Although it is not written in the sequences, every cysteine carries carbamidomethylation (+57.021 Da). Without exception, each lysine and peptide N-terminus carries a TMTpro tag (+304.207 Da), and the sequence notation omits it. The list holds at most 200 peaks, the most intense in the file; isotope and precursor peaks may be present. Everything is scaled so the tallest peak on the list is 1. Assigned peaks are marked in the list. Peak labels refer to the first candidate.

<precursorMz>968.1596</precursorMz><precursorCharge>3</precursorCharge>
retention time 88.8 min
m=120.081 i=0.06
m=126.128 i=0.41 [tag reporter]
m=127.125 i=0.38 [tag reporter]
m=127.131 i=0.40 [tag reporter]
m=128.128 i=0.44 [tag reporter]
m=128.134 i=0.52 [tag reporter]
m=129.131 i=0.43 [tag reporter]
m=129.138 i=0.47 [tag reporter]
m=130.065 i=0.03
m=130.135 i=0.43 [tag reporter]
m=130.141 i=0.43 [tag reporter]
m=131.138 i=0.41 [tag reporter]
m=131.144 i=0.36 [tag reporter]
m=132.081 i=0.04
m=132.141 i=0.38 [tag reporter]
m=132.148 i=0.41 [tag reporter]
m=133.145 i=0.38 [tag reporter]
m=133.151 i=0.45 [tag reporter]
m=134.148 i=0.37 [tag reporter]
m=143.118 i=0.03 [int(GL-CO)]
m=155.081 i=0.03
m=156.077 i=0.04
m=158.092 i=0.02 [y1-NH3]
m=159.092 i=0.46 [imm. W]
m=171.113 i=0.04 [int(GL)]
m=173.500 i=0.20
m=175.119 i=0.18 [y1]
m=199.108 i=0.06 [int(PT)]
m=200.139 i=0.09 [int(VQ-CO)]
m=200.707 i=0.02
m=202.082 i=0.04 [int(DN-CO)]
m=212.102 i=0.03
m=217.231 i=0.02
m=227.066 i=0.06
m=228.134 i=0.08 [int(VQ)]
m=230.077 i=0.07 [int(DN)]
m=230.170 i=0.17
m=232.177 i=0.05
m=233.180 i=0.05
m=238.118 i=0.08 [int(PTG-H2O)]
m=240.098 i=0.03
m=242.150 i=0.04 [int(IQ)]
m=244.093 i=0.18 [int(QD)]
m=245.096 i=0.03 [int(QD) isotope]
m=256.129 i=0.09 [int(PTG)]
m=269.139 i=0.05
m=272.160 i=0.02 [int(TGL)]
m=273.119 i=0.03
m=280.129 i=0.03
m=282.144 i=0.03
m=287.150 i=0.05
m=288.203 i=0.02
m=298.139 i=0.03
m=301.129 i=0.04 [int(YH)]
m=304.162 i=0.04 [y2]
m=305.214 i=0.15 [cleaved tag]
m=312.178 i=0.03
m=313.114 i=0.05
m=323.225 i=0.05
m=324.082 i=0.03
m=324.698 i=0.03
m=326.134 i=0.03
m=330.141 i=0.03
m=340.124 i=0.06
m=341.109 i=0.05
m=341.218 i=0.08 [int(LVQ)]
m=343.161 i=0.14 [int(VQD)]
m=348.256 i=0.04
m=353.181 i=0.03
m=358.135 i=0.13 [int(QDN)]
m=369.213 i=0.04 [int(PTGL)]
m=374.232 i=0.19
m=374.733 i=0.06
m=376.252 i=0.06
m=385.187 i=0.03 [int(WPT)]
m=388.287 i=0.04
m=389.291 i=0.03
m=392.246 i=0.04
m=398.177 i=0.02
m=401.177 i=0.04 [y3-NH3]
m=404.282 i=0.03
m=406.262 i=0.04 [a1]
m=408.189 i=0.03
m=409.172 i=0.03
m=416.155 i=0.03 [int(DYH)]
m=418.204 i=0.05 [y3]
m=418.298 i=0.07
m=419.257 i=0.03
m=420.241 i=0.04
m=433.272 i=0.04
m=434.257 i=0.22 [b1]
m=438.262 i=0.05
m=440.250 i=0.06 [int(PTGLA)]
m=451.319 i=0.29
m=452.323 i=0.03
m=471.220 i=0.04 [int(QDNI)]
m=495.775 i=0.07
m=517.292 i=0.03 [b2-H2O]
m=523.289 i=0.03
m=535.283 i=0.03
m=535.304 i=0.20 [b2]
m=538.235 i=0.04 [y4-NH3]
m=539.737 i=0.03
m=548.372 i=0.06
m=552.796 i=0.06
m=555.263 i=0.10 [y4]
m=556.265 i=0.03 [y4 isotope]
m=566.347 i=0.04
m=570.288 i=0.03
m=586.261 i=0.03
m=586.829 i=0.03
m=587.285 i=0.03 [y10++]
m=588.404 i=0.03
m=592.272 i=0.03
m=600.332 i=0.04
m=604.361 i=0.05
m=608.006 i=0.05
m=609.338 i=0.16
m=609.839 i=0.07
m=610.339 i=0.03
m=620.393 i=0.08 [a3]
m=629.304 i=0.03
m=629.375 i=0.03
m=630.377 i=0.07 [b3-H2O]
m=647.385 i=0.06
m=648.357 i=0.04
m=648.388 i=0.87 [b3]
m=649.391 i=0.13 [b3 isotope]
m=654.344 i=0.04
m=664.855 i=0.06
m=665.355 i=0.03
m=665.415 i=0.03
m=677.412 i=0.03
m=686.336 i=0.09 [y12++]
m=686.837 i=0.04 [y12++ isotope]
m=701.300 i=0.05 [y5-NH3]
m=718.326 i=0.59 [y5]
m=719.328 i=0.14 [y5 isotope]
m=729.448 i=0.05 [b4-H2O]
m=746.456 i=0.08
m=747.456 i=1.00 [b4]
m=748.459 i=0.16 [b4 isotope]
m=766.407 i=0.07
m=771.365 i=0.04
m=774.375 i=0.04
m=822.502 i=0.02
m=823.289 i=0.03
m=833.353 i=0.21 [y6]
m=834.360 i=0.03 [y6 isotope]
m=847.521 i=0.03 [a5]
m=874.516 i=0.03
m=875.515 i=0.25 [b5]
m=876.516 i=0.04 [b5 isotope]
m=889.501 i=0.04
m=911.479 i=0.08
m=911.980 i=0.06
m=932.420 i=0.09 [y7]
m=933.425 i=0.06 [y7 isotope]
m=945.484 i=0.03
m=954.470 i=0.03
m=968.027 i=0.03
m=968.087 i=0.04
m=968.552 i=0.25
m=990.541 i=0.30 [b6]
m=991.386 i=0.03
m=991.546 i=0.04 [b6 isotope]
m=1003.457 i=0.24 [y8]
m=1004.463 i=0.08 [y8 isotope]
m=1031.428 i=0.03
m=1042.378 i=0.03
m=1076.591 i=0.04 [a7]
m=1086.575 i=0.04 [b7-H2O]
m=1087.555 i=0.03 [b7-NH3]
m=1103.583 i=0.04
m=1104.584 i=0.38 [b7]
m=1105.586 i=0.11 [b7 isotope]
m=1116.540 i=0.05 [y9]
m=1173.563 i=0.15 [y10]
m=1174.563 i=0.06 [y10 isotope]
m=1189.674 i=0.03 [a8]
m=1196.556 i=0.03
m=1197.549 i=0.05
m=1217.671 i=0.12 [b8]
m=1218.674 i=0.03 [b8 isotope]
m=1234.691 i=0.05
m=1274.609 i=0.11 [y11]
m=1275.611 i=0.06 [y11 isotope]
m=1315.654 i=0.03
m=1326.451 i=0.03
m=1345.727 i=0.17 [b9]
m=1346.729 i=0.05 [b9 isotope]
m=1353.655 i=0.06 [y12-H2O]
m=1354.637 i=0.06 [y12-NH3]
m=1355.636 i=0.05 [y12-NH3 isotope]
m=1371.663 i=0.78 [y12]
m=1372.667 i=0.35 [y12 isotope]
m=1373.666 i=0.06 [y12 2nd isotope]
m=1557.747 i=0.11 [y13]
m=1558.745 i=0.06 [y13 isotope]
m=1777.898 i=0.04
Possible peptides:
1) ETLVQDNIQWPTGLAVDYHNER: 99%
Mods: only the fixed ones
Elemental formula: C122[13C]7H197N33[15N]2O41
From protein: Prolow-density lipoprotein receptor-related protein 1 (Lrp1, G3V928)
Position in protein: 4038-4059
Order not fixed by the main ion series: none

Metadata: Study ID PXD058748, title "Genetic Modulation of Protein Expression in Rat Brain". Taxon: Rattus norvegicus. The enzyme used for digestion was trypsin. Spectra were acquired by HCD fragmentation; the instrument was Orbitrap Fusion.